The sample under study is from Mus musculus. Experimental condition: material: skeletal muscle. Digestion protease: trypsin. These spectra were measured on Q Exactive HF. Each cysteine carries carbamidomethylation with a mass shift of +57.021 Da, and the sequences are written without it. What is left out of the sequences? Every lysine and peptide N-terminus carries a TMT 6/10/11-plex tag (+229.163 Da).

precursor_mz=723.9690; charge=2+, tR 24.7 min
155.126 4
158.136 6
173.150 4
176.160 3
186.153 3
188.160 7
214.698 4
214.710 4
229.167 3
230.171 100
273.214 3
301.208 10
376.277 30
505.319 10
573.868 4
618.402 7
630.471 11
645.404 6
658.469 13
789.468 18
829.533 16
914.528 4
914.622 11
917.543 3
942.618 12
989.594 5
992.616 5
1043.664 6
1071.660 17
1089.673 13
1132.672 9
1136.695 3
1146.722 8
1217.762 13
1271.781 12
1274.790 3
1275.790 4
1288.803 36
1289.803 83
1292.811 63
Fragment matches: 230.171 [tag ion] | 273.214 [a1] | 301.208 [b1] | 376.277 [y1] | 505.319 [y2] | 573.868 [y6++] | 618.402 [y3] | 630.471 [a2] | 658.469 [b2] | 789.468 [y5] | 829.533 [b4] | 914.622 [a5] | 942.618 [b5] | 1043.664 [a6] | 1071.660 [b6] | 1146.722 [y6]
Best candidate: AKGNLEK
Assignment confidence: 99%
Other contenders: none in contention
PTMs: only the fixed ones | Chemical formula: C56[13C]12H118N13[15N]3O17 | Calculated mass: 1445.9174 Da | Mass error: +4.1 ppm | Explained intensity: 48% | Bonds covered: 5 of 6 | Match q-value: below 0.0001 | Neutral mass: 1445.923 Da | Order taken from the database: G3-N4